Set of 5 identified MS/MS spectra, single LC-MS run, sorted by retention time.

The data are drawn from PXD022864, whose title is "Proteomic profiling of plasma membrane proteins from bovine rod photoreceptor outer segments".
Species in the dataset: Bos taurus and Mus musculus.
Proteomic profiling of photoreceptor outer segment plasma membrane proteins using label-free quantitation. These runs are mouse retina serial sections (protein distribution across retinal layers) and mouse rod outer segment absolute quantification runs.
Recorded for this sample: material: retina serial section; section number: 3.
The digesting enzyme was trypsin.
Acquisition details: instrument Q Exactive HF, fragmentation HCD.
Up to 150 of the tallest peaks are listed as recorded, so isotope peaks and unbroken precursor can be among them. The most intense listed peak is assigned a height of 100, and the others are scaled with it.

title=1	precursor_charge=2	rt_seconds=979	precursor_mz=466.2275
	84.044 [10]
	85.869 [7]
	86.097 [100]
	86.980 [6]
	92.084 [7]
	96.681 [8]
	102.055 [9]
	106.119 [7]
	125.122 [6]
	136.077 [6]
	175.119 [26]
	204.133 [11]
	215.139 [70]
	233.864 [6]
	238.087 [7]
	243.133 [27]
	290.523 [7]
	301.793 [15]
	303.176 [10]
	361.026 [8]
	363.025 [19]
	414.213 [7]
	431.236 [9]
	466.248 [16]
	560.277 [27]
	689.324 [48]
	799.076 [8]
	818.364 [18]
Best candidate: LEEEQQR
Confidence in the match: 0.99
Fragment matches:
  84.044 imm E-H2O
  86.097 imm L/I
  102.055 imm E
  175.119 y1
  215.139 a2
  243.133 b2
  303.176 y2
  414.213 y3-NH3
  431.236 y3
  560.277 y4
  689.324 y5
  818.364 y6

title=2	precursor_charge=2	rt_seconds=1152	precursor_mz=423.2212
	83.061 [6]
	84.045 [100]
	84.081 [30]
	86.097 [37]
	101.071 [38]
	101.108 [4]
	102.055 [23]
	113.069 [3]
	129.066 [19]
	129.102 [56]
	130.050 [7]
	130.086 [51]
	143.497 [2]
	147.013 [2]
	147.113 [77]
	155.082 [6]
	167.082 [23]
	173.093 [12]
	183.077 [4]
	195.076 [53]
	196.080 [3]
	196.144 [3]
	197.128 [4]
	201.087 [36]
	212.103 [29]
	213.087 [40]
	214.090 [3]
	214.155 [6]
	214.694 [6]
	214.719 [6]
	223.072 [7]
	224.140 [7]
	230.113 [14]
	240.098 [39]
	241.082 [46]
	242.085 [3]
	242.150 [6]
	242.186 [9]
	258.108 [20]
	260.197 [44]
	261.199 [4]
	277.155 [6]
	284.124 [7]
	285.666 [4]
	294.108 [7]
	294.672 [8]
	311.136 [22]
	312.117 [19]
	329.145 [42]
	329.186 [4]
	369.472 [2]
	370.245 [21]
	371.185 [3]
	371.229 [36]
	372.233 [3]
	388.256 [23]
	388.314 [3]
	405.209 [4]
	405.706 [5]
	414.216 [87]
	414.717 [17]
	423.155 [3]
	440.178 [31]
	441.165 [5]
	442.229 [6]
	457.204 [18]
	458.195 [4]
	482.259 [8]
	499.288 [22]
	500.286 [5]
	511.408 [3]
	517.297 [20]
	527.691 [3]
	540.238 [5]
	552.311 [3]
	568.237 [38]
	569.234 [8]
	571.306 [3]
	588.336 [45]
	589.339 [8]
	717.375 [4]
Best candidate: QEAEQLK
Confidence in the match: 0.99
Fragment matches:
  84.045 imm E-H2O
  84.081 imm K-NH3
  86.097 imm L/I
  101.071 a1
  101.108 imm K
  102.055 imm E
  129.102 y1-H2O
  130.086 y1-NH3
  147.113 y1
  173.093 internal-EA-CO
  183.077 internal-EA-H2O
  201.087 internal-EA
  214.155 internal-QL-CO
  230.113 a2
  240.098 b2-H2O
  241.082 b2-NH3
  242.085 b2-NH3 isotope
  242.150 internal-QL
  242.186 y2-H2O
  258.108 b2
  260.197 y2
  261.199 y2 isotope
  285.666 y5-H2O++
  294.672 y5++
  311.136 b3-H2O
  312.117 b3-NH3
  329.145 b3
  370.245 y3-H2O
  371.229 y3-NH3
  372.233 y3-NH3 isotope
  388.256 y3
  414.216 prec-H2O++
  414.717 prec-H2O++ isotope
  440.178 b4-H2O
  441.165 b4-NH3
  442.229 internal-AEQL
  499.288 y4-H2O
  517.297 y4
  568.237 b5-H2O
  571.306 y5-NH3
  588.336 y5
  589.339 y5 isotope
  717.375 y6

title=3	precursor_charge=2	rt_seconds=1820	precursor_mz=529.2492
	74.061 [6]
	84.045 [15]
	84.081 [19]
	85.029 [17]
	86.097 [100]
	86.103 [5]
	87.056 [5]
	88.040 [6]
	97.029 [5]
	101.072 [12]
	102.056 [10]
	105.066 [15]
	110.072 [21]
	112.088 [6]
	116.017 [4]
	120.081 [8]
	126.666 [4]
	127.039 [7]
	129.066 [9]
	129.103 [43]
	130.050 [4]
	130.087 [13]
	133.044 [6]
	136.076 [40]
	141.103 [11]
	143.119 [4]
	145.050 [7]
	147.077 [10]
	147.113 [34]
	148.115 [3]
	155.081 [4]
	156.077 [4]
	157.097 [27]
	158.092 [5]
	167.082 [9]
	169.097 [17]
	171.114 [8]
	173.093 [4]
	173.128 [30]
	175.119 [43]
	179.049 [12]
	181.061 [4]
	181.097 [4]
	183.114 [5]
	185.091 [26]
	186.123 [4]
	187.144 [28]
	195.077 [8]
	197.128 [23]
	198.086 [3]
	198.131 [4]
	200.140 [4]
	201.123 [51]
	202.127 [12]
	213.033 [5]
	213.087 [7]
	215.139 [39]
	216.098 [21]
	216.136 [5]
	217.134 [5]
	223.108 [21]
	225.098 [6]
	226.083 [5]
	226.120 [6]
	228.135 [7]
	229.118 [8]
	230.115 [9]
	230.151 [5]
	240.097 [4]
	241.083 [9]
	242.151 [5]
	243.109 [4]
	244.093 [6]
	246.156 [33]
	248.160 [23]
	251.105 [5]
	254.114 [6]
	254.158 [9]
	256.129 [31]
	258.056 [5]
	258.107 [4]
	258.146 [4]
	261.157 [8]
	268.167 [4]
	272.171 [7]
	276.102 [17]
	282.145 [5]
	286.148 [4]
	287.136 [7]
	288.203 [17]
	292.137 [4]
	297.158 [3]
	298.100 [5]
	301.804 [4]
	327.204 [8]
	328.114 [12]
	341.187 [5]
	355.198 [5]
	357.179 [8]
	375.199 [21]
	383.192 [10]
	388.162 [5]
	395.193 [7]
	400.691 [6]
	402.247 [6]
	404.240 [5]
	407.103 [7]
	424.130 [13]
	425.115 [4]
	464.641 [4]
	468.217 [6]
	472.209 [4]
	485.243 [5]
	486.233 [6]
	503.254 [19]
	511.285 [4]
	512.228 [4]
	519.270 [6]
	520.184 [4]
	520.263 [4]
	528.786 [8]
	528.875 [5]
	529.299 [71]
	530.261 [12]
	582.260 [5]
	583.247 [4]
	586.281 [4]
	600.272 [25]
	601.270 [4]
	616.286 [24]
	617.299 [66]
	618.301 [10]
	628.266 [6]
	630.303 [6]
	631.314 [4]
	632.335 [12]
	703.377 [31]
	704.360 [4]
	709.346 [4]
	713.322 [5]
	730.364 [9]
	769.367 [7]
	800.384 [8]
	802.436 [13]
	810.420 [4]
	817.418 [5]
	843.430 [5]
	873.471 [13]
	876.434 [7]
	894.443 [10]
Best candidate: [Gln->pyro-Glu]-QESLNQEAR
Confidence in the match: 0.99
Fragment matches:
  84.045 a1
  86.097 imm L/I
  87.056 imm N
  101.072 imm Q
  102.056 imm E
  112.088 imm R-NH3
  158.092 y1-NH3
  175.119 y1
  213.087 a2
  241.083 b2
  246.156 y2
  328.114 b3
  357.179 y6-NH3++
  375.199 y3
  485.243 y4-H2O
  486.233 y4-NH3
  503.254 y4
  600.272 y5-NH3
  601.270 y5-NH3 isotope
  617.299 y5
  618.301 y5 isotope
  800.384 y7-NH3
  817.418 y7
Further peaks fit a co-eluting peptide: SPAVATEVQR (2+), giving b2 185.091, b3 256.129, b4 355.198, y3 402.247, y5 632.335, y6 703.377

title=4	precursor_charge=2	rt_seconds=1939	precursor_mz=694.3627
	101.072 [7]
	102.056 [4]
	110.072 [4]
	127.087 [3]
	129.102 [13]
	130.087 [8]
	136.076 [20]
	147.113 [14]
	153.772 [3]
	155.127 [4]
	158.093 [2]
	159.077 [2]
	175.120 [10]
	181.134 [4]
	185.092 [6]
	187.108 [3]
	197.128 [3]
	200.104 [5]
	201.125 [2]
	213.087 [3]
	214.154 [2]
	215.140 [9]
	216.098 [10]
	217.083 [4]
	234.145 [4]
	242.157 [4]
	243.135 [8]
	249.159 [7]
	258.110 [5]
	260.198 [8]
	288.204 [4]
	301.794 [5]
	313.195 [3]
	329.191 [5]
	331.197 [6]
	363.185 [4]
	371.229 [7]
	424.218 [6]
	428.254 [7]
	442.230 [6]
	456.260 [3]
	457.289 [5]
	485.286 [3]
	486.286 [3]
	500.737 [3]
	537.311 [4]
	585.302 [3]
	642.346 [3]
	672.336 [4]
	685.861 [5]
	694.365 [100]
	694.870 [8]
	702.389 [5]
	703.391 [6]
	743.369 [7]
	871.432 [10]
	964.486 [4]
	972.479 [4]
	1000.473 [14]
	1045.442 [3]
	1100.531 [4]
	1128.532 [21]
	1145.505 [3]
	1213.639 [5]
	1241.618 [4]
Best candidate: RGELESAQEQIK
Confidence in the match: 0.99
Fragment matches:
  101.072 imm Q
  102.056 imm E
  129.102 y1-H2O
  130.087 y1-NH3
  147.113 y1
  260.198 y2
  363.185 b7-H2O++
  371.229 y3-NH3
  456.260 b4
  500.737 b9++
  585.302 b5
  672.336 b6
  694.365 prec++
  694.870 prec++ isotope
  743.369 b7
  871.432 b8
  972.479 a9
  1000.473 b9
  1100.531 a10
  1128.532 b10
  1241.618 b11

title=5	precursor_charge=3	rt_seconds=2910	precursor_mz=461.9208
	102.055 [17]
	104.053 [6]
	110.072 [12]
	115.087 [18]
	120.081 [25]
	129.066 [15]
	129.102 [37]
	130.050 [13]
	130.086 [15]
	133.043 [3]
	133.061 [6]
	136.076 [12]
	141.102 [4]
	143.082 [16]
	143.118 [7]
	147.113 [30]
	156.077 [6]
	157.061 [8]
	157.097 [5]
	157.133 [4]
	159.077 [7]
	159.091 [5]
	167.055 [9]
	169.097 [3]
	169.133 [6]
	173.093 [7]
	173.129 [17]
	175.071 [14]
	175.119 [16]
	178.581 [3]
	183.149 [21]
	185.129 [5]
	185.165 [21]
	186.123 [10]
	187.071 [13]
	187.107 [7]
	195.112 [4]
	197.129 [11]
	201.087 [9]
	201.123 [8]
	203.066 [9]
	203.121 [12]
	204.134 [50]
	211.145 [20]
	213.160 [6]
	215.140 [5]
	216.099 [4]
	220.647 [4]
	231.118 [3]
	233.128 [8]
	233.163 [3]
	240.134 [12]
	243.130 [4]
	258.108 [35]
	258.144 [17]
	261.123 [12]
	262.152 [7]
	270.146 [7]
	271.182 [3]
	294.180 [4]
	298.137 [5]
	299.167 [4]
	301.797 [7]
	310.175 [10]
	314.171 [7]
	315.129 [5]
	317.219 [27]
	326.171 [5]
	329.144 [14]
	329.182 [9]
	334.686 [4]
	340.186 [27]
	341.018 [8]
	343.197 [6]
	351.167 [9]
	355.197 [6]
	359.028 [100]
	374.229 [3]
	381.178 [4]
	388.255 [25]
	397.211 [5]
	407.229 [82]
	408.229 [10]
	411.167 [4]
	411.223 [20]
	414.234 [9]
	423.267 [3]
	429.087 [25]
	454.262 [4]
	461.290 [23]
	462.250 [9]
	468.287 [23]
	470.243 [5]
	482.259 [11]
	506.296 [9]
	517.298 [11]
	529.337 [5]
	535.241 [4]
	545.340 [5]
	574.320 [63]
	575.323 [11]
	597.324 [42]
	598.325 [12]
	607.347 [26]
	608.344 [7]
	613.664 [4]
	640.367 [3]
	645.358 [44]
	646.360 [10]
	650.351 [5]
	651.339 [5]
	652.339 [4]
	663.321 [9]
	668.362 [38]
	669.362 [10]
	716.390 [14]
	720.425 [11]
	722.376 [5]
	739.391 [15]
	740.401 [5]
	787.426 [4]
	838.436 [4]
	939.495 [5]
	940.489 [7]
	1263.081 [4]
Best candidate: KEPLEAAAGEALGK
Confidence in the match: 0.99
Fragment matches:
  102.055 imm E
  129.102 y1-H2O
  130.086 y1-NH3
  147.113 y1
  169.097 b3-H2O++
  186.123 y2-H2O
  187.107 y2-NH3
  204.134 y2
  240.134 b2-H2O
  258.108 internal-AGE
  258.144 b2
  299.167 b5++
  314.171 internal-LEA
  317.219 y3
  326.171 b6-NH3++
  329.144 internal-AAGE
  334.686 b6++
  340.186 internal-EPL
  355.197 b3
  388.255 y4
  397.211 b8-NH3++
  411.223 internal-PLEA
  468.287 b4
  482.259 internal-PLEAA
  517.298 y5
  574.320 y6
  575.323 y6 isotope
  597.324 b5
  598.325 b5 isotope
  640.367 a6
  645.358 y7
  646.360 y7 isotope
  650.351 b6-H2O
  651.339 b6-NH3
  652.339 b6-NH3 isotope
  668.362 b6
  669.362 b6 isotope
  716.390 y8
  722.376 b7-NH3
  739.391 b7
  740.401 b7 isotope
  787.426 y9